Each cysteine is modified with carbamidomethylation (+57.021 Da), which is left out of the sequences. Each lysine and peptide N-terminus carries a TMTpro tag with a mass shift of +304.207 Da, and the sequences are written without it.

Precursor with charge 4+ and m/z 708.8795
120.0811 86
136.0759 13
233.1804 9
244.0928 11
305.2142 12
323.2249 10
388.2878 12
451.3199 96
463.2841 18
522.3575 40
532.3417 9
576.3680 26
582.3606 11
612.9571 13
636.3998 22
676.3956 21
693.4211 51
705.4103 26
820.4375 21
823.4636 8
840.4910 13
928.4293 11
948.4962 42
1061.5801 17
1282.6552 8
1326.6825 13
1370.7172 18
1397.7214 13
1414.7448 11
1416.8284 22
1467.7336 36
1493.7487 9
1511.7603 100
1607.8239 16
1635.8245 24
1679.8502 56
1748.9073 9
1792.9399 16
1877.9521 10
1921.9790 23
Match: not identified

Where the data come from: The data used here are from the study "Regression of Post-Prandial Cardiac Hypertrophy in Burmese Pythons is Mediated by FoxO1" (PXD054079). Sample species: Python bivittatus. The protease here was trypsin. Instrument = Q Exactive HF-X. Note that fragments of known charge are reported as if singly charged.